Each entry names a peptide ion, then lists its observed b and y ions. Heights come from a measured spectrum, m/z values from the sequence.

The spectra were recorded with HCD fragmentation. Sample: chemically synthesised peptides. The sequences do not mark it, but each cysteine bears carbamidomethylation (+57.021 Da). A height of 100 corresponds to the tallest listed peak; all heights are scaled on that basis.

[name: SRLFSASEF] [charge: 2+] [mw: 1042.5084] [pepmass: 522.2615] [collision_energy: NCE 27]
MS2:
166.086 71 y1,
244.140 2 b2,
295.129 5 y2,
331.685 1 b6^2,
375.201 2 b7^2,
382.161 3 y3,
439.722 2 b8^2,
453.198 1 y4,
504.293 8 b4,
540.230 1 y5,
591.325 8 b5,
662.362 37 b6,
749.394 42 b7,
800.383 1 y7,
878.437 100 b8
$$$$

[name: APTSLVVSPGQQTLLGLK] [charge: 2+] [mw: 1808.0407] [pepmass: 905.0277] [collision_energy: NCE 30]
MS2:
147.113 7 y1,
169.097 10 b2,
260.197 4 y2,
270.145 10 b3,
317.218 14 y3,
357.177 16 b4,
430.302 11 y4,
470.261 36 b5,
527.816 4 y10^2,
543.386 6 y5,
569.329 53 b6,
571.332 5 y11^2,
644.434 9 y6,
668.398 21 b7,
755.430 8 b8,
772.493 5 y7,
900.551 2 y8,
957.573 8 y9,
1054.625 94 y10,
1141.658 100 y11,
1240.726 77 y12,
1339.794 39 y13,
1379.753 2 b14,
1452.878 8 y14,
1539.911 5 y15,
1640.958 5 y16
$$$$

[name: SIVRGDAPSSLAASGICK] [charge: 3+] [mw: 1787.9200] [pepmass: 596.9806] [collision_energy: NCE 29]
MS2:
147.113 21 y1,
201.123 16 b2,
307.143 35 y2,
398.719 13 b8^2,
420.228 6 y3,
442.235 5 b9^2,
477.249 39 y4,
485.751 8 b10^2,
542.293 9 b11^2,
545.782 5 y11^2,
564.281 44 y5,
577.812 11 b12^2,
628.341 12 b6,
635.318 76 y6,
699.378 54 b7,
706.355 100 y7,
745.375 11 y15^2,
794.909 7 y16^2,
796.431 8 b8,
819.439 15 y8,
821.914 4 b17^2,
883.463 14 b9,
906.471 9 y9,
970.495 44 b10,
993.503 7 y10
$$$$

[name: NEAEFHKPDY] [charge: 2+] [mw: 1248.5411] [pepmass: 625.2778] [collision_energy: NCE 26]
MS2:
182.081 4 y1,
244.093 100 b2,
297.108 7 y2,
315.130 48 b3,
394.161 72 y3,
403.695 7 y6^2,
428.701 1 b7^2,
444.173 32 b4,
468.217 6 y7^2,
477.227 4 b8^2,
503.735 79 y8^2,
522.256 60 y4,
534.741 65 b9^2,
568.256 33 y9^2,
591.241 9 b5,
659.315 43 y5,
728.300 28 b6,
806.383 47 y6,
856.395 51 b7,
935.426 44 y7,
953.448 1 b8,
1006.463 79 y8,
1068.474 2 b9,
1135.505 3 y9
$$$$

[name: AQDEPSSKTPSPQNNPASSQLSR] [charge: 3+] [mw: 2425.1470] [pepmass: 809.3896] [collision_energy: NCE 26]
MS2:
175.119 1 y1,
200.103 36 b2,
262.151 3 y2,
315.130 20 b3,
375.235 2 y3,
423.227 15 y8^2,
444.173 31 b4,
480.249 2 y9^2,
503.294 2 y4,
521.246 1 b10^2,
537.270 2 y10^2,
541.225 1 b5,
564.762 2 b11^2,
590.326 5 y5,
613.288 1 b12^2,
628.257 1 b6,
649.826 35 y12^2,
677.358 10 y6,
693.342 2 y13^2,
715.289 2 b7,
734.339 6 b14^2,
741.868 10 y14^2,
748.395 6 y7,
791.361 17 b15^2,
839.887 2 b16^2,
843.384 3 b8,
845.448 55 y8,
856.440 3 y16^2,
875.406 1 b17^2,
899.956 4 y17^2,
918.922 1 b18^2,
943.472 7 y18^2,
944.432 10 b9,
959.490 10 y9,
991.998 100 y19^2,
1041.485 1 b10,
1056.519 10 y20^2,
1073.533 9 y10,
1114.033 42 y21^2,
1128.517 15 b11,
1201.592 1 y11,
1298.645 3 y12,
1353.628 3 b13,
1385.677 1 y13,
1482.729 4 y14,
1581.714 2 b15,
1583.777 2 y15
$$$$

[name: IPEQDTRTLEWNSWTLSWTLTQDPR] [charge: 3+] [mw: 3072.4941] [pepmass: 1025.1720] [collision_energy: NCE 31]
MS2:
175.119 7 y1,
211.144 4 b2,
272.172 100 y2,
340.187 3 b3,
515.257 3 y4,
583.272 1 b5,
592.301 4 b10^2,
616.305 9 y5,
685.341 2 b11^2,
729.389 10 y6,
742.362 5 b12^2,
785.878 4 b13^2,
830.437 19 y7,
840.421 1 b7,
878.918 1 b14^2,
929.442 3 b15^2,
941.469 4 b8,
1016.516 17 y8,
1054.553 4 b9,
1103.548 23 y9,
1183.595 10 b10,
1195.598 1 y19^2,
1216.632 10 y10,
1246.122 2 y20^2,
1317.680 9 y11,
1369.675 3 b11,
1483.718 3 b12,
1503.759 3 y12,
1570.750 2 b13,
1590.791 2 y13
$$$$

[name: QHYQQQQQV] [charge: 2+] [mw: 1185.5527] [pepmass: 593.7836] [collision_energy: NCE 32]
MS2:
118.086 17 y1,
246.145 42 y2,
266.125 54 b2,
279.127 7 b4^2,
343.156 57 b5^2,
374.203 11 y3,
407.186 50 b6^2,
429.188 73 b3,
471.215 23 b7^2,
535.244 6 b8^2,
557.247 85 b4,
685.305 100 b5,
813.364 89 b6,
941.422 48 b7,
1069.481 4 b8
$$$$

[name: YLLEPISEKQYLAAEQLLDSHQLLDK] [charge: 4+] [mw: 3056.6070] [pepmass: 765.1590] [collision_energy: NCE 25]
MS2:
147.113 4 y1,
262.140 6 y2,
277.155 83 b2,
375.224 3 y3,
377.216 1 y6^2,
390.239 17 b3,
420.732 3 y7^2,
478.246 1 y8^2,
480.256 1 y12^3,
488.308 2 y4,
503.935 1 y13^3,
519.281 15 b4,
527.614 1 y14^3,
534.788 2 y9^2,
537.297 1 b9^2,
565.309 1 y15^3,
591.330 2 y10^2,
601.327 1 b10^2,
616.366 2 y5,
619.663 1 y16^3,
655.359 2 y11^2,
662.349 1 y17^3,
682.858 1 b11^2,
705.048 1 y18^3,
719.880 3 y12^2,
729.418 1 b6,
739.401 1 b12^2,
748.062 1 y19^3,
753.425 1 y6,
755.399 5 y13^2,
774.919 1 b13^2,
777.073 3 y20^3,
790.918 9 y14^2,
810.438 1 b14^2,
814.757 1 b21^3,
814.767 1 y21^3,
840.457 3 y7,
847.118 66 y22^3,
847.460 100 y15^2,
857.443 1 b22^3,
874.959 1 b15^2,
890.132 18 y23^3,
927.827 68 y24^3,
938.988 1 b16^2,
945.493 1 b8,
955.484 4 y8,
965.522 7 y25^3,
993.021 2 y17^2,
1057.068 1 y18^2,
1068.568 4 y9,
1073.588 1 b9,
1121.589 1 y19^2,
1165.105 2 y20^2,
1181.652 2 y10,
1201.646 1 b10,
1221.647 1 y21^2,
1270.174 2 y22^2,
1309.711 1 y11,
1364.710 1 b11,
1438.754 1 y12
$$$$

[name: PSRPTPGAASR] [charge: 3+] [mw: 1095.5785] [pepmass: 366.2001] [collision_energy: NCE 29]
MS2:
175.119 9 y1,
219.627 4 b4^2,
262.151 8 y2,
270.150 19 b5^2,
279.653 37 y6^2,
318.677 4 b6^2,
333.188 22 y3,
341.193 8 b3,
347.188 11 b7^2,
382.706 4 b8^2,
404.225 25 y4,
456.754 11 y9^2,
461.247 72 y5,
500.270 100 y10^2,
539.294 43 b5,
558.299 33 y6,
659.347 2 y7,
693.368 10 b7,
756.400 9 y8
$$$$

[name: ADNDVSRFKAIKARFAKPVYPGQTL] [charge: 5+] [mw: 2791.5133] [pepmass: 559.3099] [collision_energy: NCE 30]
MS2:
132.102 100 y1,
187.071 32 b2,
233.150 64 y2,
301.114 6 b3,
416.141 13 b4,
483.273 3 y13^3,
515.210 2 b5,
515.282 8 y5,
537.303 2 y10^2,
552.775 7 b10^2,
587.345 6 y16^3,
640.359 17 b17^3,
705.732 14 b19^3,
724.406 5 y13^2,
760.087 42 b20^3,
788.454 6 y14^2,
792.438 12 b21^3,
811.445 12 b22^3,
854.131 6 b23^3,
895.987 5 b16^2,
1033.506 3 b9
$$$$

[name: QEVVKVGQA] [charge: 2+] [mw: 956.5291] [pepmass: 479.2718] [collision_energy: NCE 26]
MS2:
218.114 8 y2,
258.108 41 b2,
275.135 10 y3,
342.208 7 b6^2,
350.721 13 y7^2,
357.177 18 b3,
374.203 15 y4,
434.748 15 b8^2,
502.298 100 y5,
584.340 27 b5,
601.367 98 y6,
683.409 8 b6,
700.435 77 y7,
740.430 10 b7,
829.478 12 y8
$$$$

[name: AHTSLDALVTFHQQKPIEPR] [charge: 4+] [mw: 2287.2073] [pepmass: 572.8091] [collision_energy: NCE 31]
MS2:
175.119 7 y1,
209.103 38 b2,
272.172 44 y2,
306.179 23 y5^2,
310.151 5 b3,
313.151 3 b6^2,
348.669 7 b7^2,
378.212 6 y9^3,
401.214 4 y3,
405.211 6 b8^2,
427.235 3 y10^3,
454.745 3 b9^2,
460.918 9 y11^3,
493.940 13 y12^3,
498.285 16 y8^2,
505.269 3 b10^2,
510.267 5 b5,
514.298 4 y4,
531.635 5 y13^3,
555.314 13 y14^3,
566.815 32 y9^2,
593.656 3 y15^3,
611.351 54 y5,
625.294 19 b6,
631.351 6 y16^3,
640.349 34 y10^2,
690.873 100 y11^2,
694.044 7 y18^3,
696.331 56 b7,
739.446 3 y6,
740.407 58 y12^2,
775.392 4 b14^2,
796.949 11 y13^2,
809.415 35 b8,
832.468 9 y14^2,
867.505 7 y7,
889.981 8 y15^2,
908.484 5 b9,
995.563 7 y8
$$$$

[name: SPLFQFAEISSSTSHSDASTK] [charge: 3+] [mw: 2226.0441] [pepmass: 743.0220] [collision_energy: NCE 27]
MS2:
147.113 20 y1,
185.092 43 b2,
248.160 6 y2,
298.176 65 b3,
373.177 6 y7^2,
406.230 23 y4,
445.245 28 b4,
521.257 6 y5,
554.249 9 y11^2,
573.303 27 b5,
597.765 30 y12^2,
608.289 17 y6,
654.307 24 y13^2,
718.829 30 y14^2,
720.372 11 b6,
745.348 17 y7,
754.347 60 y15^2,
791.409 12 b7,
827.881 100 y16^2,
832.380 18 y8,
891.911 79 y17^2,
911.418 9 b17^2,
933.427 21 y9,
946.937 7 b18^2,
965.445 97 y18^2,
1020.459 17 y10,
1021.987 46 y19^2,
1194.523 38 y12,
1307.607 8 y13,
1436.650 6 y14,
1507.687 6 y15
$$$$